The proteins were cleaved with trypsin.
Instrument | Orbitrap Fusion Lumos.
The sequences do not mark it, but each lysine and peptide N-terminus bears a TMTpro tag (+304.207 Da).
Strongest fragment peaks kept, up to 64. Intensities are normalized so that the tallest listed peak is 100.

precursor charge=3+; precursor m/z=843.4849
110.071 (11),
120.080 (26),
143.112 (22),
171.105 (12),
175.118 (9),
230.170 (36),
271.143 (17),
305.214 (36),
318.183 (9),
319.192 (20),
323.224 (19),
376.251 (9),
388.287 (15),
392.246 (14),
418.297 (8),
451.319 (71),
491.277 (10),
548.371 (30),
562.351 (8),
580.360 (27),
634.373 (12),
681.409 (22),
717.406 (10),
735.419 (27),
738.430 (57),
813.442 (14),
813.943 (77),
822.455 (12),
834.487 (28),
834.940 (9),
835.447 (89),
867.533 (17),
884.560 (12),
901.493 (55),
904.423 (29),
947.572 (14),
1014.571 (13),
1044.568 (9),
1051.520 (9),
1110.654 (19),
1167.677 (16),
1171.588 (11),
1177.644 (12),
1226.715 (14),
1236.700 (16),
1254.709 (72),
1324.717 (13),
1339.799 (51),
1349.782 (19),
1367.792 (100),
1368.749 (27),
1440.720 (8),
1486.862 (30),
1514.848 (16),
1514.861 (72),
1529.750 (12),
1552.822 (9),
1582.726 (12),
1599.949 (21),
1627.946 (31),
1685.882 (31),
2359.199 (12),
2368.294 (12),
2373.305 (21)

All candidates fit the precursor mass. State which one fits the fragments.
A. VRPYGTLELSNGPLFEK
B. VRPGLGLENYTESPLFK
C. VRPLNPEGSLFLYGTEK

Answer: C (VRPLNPEGSLFLYGTEK). Matches (b and y ions) = 3 for A, 2 for B and 13 for C.

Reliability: very high
Fragment annotation: imm F = 120.08, whole tag = 305.21, y1 = 451.32, y2-H2O = 562.35, y2 = 580.36, y3 = 681.41, y4 = 738.43, y12-H2O²⁺ = 813.94, b5-NH3 = 867.53, b5 = 884.56, y5 = 901.49, y6 = 1014.57, b7 = 1110.65, b8 = 1167.68, a9 = 1226.72, b9-H2O = 1236.70, b9 = 1254.71, a10 = 1339.80, b10-H2O = 1349.78, b10 = 1367.79, a11 = 1486.86, b11 = 1514.86, a12 = 1599.95, b12 = 1627.95